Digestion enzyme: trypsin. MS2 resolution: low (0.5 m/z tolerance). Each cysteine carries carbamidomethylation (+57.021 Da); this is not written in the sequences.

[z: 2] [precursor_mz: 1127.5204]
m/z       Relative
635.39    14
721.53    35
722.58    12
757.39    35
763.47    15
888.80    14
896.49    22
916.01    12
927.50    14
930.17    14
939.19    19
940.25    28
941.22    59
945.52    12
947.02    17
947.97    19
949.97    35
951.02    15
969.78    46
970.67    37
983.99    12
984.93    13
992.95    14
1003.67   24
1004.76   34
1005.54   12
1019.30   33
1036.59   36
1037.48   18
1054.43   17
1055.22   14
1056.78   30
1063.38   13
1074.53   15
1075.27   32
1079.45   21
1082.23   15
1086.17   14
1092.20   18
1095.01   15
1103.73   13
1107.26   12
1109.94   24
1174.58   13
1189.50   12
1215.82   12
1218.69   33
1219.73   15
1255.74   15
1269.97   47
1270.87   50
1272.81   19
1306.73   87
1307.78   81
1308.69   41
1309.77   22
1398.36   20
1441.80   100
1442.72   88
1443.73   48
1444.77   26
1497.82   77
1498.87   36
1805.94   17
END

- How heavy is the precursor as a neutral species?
  From (m/z − 1.00728) × 2 we get 2253.026 Da.

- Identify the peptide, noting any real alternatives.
  AASGHGFEPQHVSNSLWACAK
Confidence in the match: very high

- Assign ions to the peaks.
  y5 = 635.39; b8 = 757.39; y16 2+ = 916.01; b18 2+ = 939.19; b19 2+ = 1019.30; y9 = 1036.59; y9 isotope = 1037.48; y19 2+ = 1056.78; y20 2+ = 1092.20; b12 = 1218.69; b12 isotope = 1219.73; y11-NH3 = 1255.74; y11 = 1272.81; y13 = 1497.82; y13 isotope = 1498.87; b17 = 1805.94